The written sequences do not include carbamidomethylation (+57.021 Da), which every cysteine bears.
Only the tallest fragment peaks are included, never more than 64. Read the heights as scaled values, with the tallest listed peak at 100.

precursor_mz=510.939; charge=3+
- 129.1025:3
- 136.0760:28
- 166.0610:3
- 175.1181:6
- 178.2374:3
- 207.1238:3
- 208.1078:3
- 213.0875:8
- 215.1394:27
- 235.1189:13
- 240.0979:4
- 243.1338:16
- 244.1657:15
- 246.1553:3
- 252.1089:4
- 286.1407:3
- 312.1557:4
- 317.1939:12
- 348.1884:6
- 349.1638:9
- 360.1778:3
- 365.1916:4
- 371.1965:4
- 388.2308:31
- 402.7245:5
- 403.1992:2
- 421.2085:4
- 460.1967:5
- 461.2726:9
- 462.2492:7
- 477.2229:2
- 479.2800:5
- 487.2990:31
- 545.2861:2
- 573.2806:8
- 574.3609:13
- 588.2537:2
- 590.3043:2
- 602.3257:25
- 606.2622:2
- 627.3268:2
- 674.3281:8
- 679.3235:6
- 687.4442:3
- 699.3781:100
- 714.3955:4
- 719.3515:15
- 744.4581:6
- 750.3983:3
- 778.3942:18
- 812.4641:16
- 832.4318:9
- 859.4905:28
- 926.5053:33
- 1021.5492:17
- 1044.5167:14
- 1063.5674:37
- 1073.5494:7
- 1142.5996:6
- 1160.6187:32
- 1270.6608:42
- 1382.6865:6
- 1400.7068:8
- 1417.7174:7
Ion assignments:
175.12 y(1)
207.12 internal PH-CO
213.09 internal PD
215.14 a(2)
235.12 internal PH
243.13 b(2)
246.16 y(2)
252.11 internal HN
286.14 internal DVA
312.16 internal PDV
317.19 y(3)
349.16 internal PHN
360.18 b(6)(2+)
365.19 internal HNL
371.20 b(3)
388.23 y(4)
462.25 internal PHNL
477.22 internal QPHN
487.30 y(5)
602.33 y(6)
674.33 internal PHNLPD
699.38 y(7)
719.35 b(6)
812.46 y(8)
832.43 b(7)
926.51 y(9)
1044.52 b(9)
1063.57 y(10)
1142.60 y(11)-H2O
1160.62 y(11)
1270.66 y(12)-H2O
1400.71 y(13)-NH3
1417.72 y(13)
Matches:
#1 LEQPHNLPDVAAAR (99%)
Modifications: none
Chemical formula: C66H107N21O21
Bonds covered: 13 of 13
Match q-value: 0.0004
Protein: Rho GTPase-activating protein 190 isoform X1 (LOC113498072, A0A7E5VZJ4)
Protein positions: 980-993
Protein's organism: Trichoplusia ni
Residues whose order the peaks leave open: none

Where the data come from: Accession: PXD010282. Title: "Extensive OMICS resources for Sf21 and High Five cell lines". Species in the dataset: Spodoptera frugiperda and Trichoplusia ni. Conditions of this sample: strain: High Five; material: cells; extract: tryptic peptides, high pH reversed-phase prefractionated; method: MaxQuant Andromeda peak list, HCD FTMS. Enzyme used for proteolysis: trypsin. Fragment peaks have been charge-reduced to 1+ wherever their charge could be determined.